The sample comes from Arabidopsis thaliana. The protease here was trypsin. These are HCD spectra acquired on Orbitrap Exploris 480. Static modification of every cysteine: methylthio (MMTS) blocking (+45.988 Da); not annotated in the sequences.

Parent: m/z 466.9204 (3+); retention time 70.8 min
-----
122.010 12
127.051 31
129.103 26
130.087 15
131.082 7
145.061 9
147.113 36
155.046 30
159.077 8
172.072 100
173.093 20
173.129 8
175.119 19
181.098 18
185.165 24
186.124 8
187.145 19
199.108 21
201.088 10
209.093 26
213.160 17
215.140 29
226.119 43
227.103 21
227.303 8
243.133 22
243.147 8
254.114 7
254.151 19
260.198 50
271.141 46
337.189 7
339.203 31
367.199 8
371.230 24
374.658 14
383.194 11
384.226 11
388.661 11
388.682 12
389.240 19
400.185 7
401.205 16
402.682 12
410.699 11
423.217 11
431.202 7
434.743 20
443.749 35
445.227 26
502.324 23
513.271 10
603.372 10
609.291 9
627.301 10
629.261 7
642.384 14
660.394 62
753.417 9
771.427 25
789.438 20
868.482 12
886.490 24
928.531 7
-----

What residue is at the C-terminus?
Lysine [K].

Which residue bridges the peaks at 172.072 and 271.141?
The peaks are 99.069 apart, matching valine (V) with residue mass 99.068.

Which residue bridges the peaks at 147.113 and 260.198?
A difference of 113.085 is observed; it matches leucine or isoleucine (L/I), residue mass 113.084.

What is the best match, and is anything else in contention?
GNVLEPEGTIEIK (prob. 99%)

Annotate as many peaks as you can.
172.07 b2 | 660.39 y6 | 260.20 y2 | 271.14 b3 | 147.11 y1 | 443.75 y8++ | 155.05 b2-NH3 | 215.14 internal TI | 129.10 y1-H2O | 209.09 internal EP-H2O | 771.43 y7-H2O | 886.49 y8 | 371.23 y3-H2O | 185.17 internal VL-CO | 502.32 y4 | 243.13 internal LE | 199.11 internal EP-CO | 227.10 internal EP | 434.74 y8-H2O++ | 789.44 y7 | 187.15 internal TI-CO | 389.24 y3 | 213.16 internal VL | 401.21 internal EGTI | 130.09 y1-NH3 | 642.38 y6-H2O | 868.48 y8-H2O | 384.23 b4 | 627.30 internal PEGTIE | 603.37 y5 | 513.27 b5 | 159.08 internal GT | 367.20 b4-NH3 | 243.15 a3 | 254.11 b3-NH3 | 131.08 internal GT-CO

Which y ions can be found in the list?
y1, y2, y3, y4, y5, y6, y7 and y8.